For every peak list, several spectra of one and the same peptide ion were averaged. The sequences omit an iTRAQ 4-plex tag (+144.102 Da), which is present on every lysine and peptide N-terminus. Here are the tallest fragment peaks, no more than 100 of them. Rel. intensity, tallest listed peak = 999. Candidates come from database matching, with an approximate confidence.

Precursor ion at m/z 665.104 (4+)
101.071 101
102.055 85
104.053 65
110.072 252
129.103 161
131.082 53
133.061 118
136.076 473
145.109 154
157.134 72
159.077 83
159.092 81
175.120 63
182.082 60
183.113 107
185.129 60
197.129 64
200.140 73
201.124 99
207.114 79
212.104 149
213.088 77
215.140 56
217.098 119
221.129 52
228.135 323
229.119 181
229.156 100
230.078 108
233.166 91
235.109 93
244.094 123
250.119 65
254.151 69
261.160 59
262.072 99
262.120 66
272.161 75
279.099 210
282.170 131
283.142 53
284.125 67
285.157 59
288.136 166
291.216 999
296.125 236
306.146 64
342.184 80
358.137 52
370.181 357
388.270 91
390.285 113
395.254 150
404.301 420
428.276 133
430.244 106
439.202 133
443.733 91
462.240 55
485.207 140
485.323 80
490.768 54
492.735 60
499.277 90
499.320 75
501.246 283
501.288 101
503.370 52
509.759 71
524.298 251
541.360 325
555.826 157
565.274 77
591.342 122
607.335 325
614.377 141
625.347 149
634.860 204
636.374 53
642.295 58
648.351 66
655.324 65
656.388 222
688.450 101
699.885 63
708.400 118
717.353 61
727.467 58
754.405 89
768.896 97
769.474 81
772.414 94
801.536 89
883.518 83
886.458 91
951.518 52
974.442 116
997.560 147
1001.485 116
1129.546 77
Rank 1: HIETFNDQLFSALNNLDHIK
Match confidence: 99%
Theoretical neutral mass: 2656.3853 Da; Share of listed intensity explained: 61%; Residues whose order the peaks leave open: none
Assigned peaks: imm. Q 101.071, imm. E 102.055, imm. H 110.072, int(SA-CO) 131.082, whole tag 145.109, int(AL-CO) 157.134, int(SA) 159.077, int(AL) 185.129, int(LN-CO) 200.140, int(LD-CO) 201.124, int(FS-CO) 207.114, int(FS-H2O) 217.098, int(LN) 228.135, int(LD) 229.119, int(ND) 230.078, int(LF-CO) 233.166, int(FS) 235.109, int(DQ) 244.094, int(SAL-H2O) 254.151, int(LF) 261.160, int(FN) 262.120, int(SAL) 272.161, b1+ 282.170, int(FSA-H2O) 288.136, y1+ 291.216, int(FSA) 306.146, int(LNN) 342.184, int(NDQ) 358.137, b2+ 395.254, y2+ 404.301, b6++ 443.733, y7-NH3++ 490.768, b7-NH3++ 492.735, b7++ 501.246, b3+ 524.298, y3+ 541.360, y8++ 555.826, b8++ 565.274, y9++ 591.342, b4-H2O+ 607.335, b4+ 625.347, y10++ 634.860, y4+ 656.388, y11-NH3++ 699.885, y11++ 708.400, b5-H2O+ 754.405, y5+ 769.474, b5+ 772.414, y6+ 883.518, b6+ 886.458, y7+ 997.560, b7+ 1001.485, b8+ 1129.546

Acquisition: The sample was obtained from Plasmodium falciparum. The fragmentation method was HCD.